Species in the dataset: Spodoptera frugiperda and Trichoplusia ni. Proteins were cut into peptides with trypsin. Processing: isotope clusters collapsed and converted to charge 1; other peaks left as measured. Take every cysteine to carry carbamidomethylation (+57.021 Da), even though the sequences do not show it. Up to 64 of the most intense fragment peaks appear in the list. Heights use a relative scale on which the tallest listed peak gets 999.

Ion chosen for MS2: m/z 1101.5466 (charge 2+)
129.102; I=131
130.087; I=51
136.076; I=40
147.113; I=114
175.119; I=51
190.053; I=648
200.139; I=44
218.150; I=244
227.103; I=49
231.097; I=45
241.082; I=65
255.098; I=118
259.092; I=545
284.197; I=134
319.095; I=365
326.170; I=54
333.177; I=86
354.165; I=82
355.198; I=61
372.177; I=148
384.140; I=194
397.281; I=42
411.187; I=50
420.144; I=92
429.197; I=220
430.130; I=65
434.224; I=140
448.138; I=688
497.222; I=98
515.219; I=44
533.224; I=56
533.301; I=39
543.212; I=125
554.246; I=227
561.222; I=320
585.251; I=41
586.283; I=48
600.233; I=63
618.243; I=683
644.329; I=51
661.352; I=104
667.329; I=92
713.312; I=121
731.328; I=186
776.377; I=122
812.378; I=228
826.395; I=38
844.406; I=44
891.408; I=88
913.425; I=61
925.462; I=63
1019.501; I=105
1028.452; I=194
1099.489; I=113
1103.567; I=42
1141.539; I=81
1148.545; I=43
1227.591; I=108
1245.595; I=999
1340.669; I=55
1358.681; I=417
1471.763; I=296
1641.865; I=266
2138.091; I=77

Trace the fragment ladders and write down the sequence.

Charge 2+ and m/z 1101.5466 put the neutral mass of the precursor at 2201.079 Da.

Here is the y series, read from the C-terminus and starting from water plus a proton (19.018):
y1 147.113: +128.095 = K
y2 218.150: +71.037 = A
y3 333.177: +115.027 = D
y4 434.224: +101.047 = T
y6 661.352: +227.128 = a gap, perhaps A + R, or L/I + N, or Q + V
y7 776.377: +115.025 = D
y8 891.408: +115.031 = D
y9 1019.501: +128.093 = K
y10 1148.545: +129.044 = E
y11 1245.595: +97.050 = P
y12 1358.681: +113.086 = L/I
y13 1471.763: +113.082 = L/I
y15 1641.865: +170.102 = a gap, perhaps A + V, or G + L/I
From the last y ion to the whole peptide (MH+): 560.22 = a gap that this step does not resolve

b series (read from the N-terminus; start 1.007, a proton):
b1 190.053: +189.046 = M(+15.99) with the terminal +42.01
b2 319.095: +129.042 = E
b3 448.138: +129.043 = E
b4 561.222: +113.084 = L/I
b5 618.243: +57.021 = G
b6 731.328: +113.085 = L/I
b7 844.406: +113.078 = L/I

These steps get as far as [Acetyl]-M[Oxidation]EELGLLLPEKDD(227.128 Da)TDAK, leaving the gaps open. Read L as L or I.

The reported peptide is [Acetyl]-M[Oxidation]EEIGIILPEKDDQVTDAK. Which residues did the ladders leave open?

Gap 227.128 -> QV (227.127)
Its calculated mass is 2201.077 Da, and the precursor gives 2201.079.

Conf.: near certain, 99%
Explained peaks: 129.102 y1-H2O+ | 130.087 y1-NH3+ | 147.113 y1+ | 190.053 b1+ | 200.139 y2-H2O+ | 218.150 y2+ | 227.103 internal-PE | 231.097 internal-EE-CO | 241.082 internal-EE-H2O | 255.098 b2-CH4SO+ | 259.092 internal-EE | 284.197 internal-IGI | 319.095 b2+ | 333.177 y3+ | 354.165 internal-EEI-H2O | 355.198 internal-PEK | 372.177 internal-EEI | 384.140 b3-CH4SO+ | 397.281 internal-IGII | 420.144 a3+ | 429.197 internal-EEIG | 430.130 b3-H2O+ | 434.224 y4+ | 448.138 b3+ | 497.222 b4-CH4SO+ | 533.224 a4+ | 543.212 b4-H2O+ | 554.246 b5-CH4SO+ | 561.222 b4+ | 585.251 internal-PEKDD | 600.233 b5-H2O+ | 618.243 b5+ | 644.329 y6-NH3+ | 661.352 y6+ | 667.329 b6-CH4SO+ | 713.312 b6-H2O+ | 731.328 b6+ | 776.377 y7+ | 826.395 b7-H2O+ | 844.406 b7+ | 891.408 y8+ | 1019.501 y9+ | 1148.545 y10+ | 1227.591 y11-H2O+ | 1245.595 y11+ | 1340.669 y12-H2O+ | 1358.681 y12+ | 1471.763 y13+ | 1641.865 y15+